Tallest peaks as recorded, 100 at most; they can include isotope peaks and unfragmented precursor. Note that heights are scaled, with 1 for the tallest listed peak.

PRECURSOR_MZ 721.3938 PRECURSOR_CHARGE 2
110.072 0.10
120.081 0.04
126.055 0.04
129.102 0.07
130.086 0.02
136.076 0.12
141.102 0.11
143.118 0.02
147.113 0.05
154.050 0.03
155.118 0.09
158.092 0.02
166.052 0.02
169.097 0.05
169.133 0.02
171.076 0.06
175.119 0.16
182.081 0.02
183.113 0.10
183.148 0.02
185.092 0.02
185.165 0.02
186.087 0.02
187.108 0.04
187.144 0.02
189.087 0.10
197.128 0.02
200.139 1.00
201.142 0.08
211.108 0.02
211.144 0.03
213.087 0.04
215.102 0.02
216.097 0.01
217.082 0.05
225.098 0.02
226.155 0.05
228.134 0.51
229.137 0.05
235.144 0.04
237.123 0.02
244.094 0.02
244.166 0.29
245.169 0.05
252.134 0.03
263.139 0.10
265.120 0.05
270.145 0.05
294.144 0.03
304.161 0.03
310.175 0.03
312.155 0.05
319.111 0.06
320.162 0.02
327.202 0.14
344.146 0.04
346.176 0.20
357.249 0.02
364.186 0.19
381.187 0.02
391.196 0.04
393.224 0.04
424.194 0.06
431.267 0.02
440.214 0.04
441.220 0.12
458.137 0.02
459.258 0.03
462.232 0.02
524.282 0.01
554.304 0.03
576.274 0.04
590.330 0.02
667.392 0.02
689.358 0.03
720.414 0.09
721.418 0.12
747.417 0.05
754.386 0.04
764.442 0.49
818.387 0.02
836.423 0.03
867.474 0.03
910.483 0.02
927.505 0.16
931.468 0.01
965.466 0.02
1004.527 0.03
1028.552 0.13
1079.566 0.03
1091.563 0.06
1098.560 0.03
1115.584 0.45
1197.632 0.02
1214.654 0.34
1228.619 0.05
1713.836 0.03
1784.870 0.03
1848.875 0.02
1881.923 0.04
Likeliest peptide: NIVSTYPLIHER (firm, 99%)
Theoretical neutral mass: 1440.7725 Da
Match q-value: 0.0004
Precursor neutral mass: 1440.773 Da
Residues the ladder does not order: N1-I2
Labelled peaks: 175.119 -> y1 | 304.161 -> y2 | 441.220 -> y3 | 554.304 -> y4 | 667.392 -> y5 | 764.442 -> y6 | 927.505 -> y7 | 1028.552 -> y8 | 1115.584 -> y9 | 1214.654 -> y10 | 228.134 -> b2 | 327.202 -> b3 | 158.092 -> y1-NH3 | 424.194 -> y3-NH3 | 747.417 -> y6-NH3 | 910.483 -> y7-NH3 | 1098.560 -> y9-NH3 | 1197.632 -> y10-NH3 | 211.108 -> b2-NH3 | 310.175 -> b3-NH3 | 200.139 -> a2 | 169.097 -> int. VS-H2O | 171.076 -> int. ST-H2O | 183.148 -> int. PL-CO | 187.108 -> int. VS | 189.087 -> int. ST | 211.144 -> int. PL | 237.123 -> int. TY-CO | 265.120 -> int. TY | 590.330 -> int. PLIHE | 110.072 -> imm. H | 136.076 -> imm. Y | 201.142 -> a2 13C | 229.137 -> b2 13C

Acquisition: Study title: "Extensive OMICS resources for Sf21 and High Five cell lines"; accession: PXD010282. The study's record names Spodoptera frugiperda and Trichoplusia ni. Experimental condition: strain: Sf21; material: cells; extract: tryptic peptides, high pH reversed-phase prefractionated; method: MaxQuant Andromeda peak list, HCD FTMS. The sample was digested using trypsin. The peak lists were processed by MaxQuant, which moves fragments of known charge to their 1+ m/z.